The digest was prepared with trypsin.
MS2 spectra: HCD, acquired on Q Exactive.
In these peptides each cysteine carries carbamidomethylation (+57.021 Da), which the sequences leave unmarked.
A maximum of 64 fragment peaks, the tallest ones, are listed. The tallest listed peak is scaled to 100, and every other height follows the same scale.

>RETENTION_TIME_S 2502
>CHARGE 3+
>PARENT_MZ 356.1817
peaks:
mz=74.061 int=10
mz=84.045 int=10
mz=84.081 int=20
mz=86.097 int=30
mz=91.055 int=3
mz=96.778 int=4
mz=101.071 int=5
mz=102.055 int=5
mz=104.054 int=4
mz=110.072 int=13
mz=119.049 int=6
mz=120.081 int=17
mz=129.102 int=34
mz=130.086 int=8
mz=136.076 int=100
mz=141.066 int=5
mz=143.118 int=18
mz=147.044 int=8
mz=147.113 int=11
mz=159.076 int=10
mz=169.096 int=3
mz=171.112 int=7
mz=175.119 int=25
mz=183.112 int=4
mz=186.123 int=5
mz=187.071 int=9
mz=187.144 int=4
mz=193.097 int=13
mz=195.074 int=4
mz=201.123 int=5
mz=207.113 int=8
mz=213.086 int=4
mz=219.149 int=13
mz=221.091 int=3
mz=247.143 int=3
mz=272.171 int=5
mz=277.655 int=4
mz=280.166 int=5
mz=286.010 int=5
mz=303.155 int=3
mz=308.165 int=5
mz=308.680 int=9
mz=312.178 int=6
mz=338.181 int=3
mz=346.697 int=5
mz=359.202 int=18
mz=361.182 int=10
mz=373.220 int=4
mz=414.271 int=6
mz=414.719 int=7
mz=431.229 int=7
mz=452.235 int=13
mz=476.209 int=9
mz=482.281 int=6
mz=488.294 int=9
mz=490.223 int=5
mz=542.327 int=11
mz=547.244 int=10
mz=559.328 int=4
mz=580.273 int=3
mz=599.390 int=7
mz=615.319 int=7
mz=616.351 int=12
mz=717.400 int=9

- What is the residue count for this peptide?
  It has 10 residues.

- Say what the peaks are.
  * 136.076 = imm Y
* 175.119 = y(1)
* 84.081 = imm K-17
* 359.202 = y(7)^2
* 452.235 = y(9)^2
* 193.097 = a(2)
* 616.351 = y(6)
* 84.045 = imm E-18
* 74.061 = imm T
* 488.294 = y(4)
* 717.400 = y(7)
* 308.680 = y(6)^2
* 414.719 = y(8)-18^2
* 102.055 = imm E
* 101.071 = imm Q
* 280.166 = y(5)^2
* 559.328 = y(5)
* 221.091 = b(2)

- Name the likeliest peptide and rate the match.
  1. YGETGAGQKR (99%)

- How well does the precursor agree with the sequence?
  The computed m/z is 356.1807; the error is therefore +2.8 ppm.